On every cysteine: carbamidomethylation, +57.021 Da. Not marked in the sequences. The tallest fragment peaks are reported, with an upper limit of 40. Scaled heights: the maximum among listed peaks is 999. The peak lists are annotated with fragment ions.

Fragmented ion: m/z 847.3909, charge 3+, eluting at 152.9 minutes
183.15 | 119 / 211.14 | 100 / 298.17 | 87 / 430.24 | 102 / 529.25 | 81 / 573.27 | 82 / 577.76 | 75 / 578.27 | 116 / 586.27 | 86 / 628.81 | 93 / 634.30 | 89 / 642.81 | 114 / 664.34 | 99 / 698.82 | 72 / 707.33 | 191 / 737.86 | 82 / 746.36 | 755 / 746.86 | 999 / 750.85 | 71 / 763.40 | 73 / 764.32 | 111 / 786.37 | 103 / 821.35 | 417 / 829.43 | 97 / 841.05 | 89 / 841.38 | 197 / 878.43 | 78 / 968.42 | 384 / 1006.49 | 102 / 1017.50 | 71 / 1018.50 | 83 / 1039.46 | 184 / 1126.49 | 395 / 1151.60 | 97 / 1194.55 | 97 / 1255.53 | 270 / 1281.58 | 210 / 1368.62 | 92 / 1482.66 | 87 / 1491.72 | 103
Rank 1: no peptide assigned
Measured neutral mass: 2539.151 Da

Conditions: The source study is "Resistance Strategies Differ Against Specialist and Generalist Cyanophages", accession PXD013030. Digestion of the proteins employed trypsin. Instrument: Q Exactive (fragmentation by HCD).